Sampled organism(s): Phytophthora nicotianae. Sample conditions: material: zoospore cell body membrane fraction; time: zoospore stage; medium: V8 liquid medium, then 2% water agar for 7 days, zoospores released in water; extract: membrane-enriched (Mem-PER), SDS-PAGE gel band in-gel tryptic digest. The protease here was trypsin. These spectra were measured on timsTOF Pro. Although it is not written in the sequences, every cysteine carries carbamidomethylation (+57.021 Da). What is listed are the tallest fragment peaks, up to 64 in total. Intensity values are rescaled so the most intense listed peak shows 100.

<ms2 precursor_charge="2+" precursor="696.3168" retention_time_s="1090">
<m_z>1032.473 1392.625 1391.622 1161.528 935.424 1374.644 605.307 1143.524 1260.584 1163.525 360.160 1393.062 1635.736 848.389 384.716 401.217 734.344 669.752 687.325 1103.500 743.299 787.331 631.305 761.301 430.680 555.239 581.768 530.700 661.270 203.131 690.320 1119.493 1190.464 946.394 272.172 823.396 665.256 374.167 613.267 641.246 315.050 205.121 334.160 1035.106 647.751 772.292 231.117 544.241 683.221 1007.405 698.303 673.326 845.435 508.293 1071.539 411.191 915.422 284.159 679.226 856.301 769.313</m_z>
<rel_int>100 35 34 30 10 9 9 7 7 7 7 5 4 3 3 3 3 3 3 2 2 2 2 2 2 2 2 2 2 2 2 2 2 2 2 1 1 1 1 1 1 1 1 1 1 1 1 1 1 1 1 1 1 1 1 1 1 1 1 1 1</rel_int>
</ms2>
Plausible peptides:
#1 MVEPSNEGFEPR, 99%
Mods: none
Chemical formula: C59H90N16O21S
Precursor mass error: +0.2 ppm
Bonds covered: 9 of 11
Observed mass: 1390.619 Da
Assignments:
272.172,y2+
401.217,y3+
605.307,y5+
734.344,y6+
848.389,y7+
935.424,y8+
1032.473,y9+
1161.528,y10+
1260.584,y11+
231.117,b2+
360.160,b3+
544.241,b5+
787.331,b7+
1143.524,y10-H2O+
769.313,b7-H2O+
687.325,p-H2O++
1391.622,p+
1392.625,p+ 13C